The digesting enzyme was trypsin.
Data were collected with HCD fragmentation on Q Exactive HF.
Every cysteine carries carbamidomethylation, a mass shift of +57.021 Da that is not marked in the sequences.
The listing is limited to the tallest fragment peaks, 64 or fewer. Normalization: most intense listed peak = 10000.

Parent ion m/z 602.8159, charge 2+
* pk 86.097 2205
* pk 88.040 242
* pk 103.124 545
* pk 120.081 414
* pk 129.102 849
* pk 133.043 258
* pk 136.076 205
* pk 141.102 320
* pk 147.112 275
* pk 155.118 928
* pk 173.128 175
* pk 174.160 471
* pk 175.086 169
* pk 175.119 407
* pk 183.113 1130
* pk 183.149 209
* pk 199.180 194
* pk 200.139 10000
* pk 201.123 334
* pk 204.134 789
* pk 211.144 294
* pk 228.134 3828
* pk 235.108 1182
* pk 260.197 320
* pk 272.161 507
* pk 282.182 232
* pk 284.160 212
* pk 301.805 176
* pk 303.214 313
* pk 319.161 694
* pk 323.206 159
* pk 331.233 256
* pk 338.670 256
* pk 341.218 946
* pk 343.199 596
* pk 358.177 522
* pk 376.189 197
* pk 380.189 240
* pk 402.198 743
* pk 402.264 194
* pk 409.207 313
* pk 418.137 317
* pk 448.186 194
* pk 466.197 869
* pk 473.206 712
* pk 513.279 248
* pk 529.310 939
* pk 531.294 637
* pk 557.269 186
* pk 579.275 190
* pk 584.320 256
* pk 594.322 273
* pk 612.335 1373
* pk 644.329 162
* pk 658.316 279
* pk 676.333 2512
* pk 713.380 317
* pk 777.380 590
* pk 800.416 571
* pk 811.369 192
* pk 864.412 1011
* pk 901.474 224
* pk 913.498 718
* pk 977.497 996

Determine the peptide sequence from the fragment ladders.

The precursor at m/z 602.8159 with charge 2+ has a neutral mass of 1203.617 Da.

y ladder, read from the C-terminal end, beginning with water plus a proton (19.018):
y1 147.112: +128.094 = K
y2 204.134: +57.022 = G
y3 319.161: +115.027 = maybe D
y4 466.197: +147.036 = M(+15.99)
y5 579.275: +113.078 = L/I
y6 676.333: +97.058 = P
y7 777.380: +101.047 = T
y8 864.412: +87.032 = S
y9 977.497: +113.085 = L/I
What is left from the last y ion to MH+: 227.13 = maybe A + R, or L/I + N, or Q + V; order not shown

b ladder, read from the N-terminal end, beginning with a proton (1.007):
b2 228.134: +227.127 = maybe A + R, or L/I + N, or Q + V; order not shown
b3 341.218: +113.084 = L/I

Partial sequence: <gap 227.127>LSTPLM(+15.99)<gap 115.027>GK. L stands for leucine or isoleucine, which have the same mass.

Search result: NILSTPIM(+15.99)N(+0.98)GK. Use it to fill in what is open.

Gap 227.127 -> NI (227.127)
Gap 115.027 -> N(+0.98) (115.027)
Calculated mass 1203.617 Da; observed 1203.617 Da.

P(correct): 0.99
Peaks accounted for: imm(L/I) at 86.097, y1-18 at 129.102, y1 at 147.112, int. LS-28 at 173.128, int. LS-18 at 183.113, int. PI-28 at 183.149, a2 at 200.139, int. LS at 201.123, y2 at 204.134, int. PI at 211.144, b2 at 228.134, y3 at 319.161, b3-18 at 323.206, y6^2 at 338.670, b3 at 341.218, int. PIM(+15.99) at 358.177, y7-18^2 at 380.189, y4-64 at 402.198, y4-18 at 448.186, y4 at 466.197, int. PIM(+15.99)N(+0.98) at 473.206, y5 at 579.275, y6-64 at 612.335, y6 at 676.333, y7-64 at 713.380, y7 at 777.380, y8-64 at 800.416, y8 at 864.412, y9-64 at 913.498, y9 at 977.497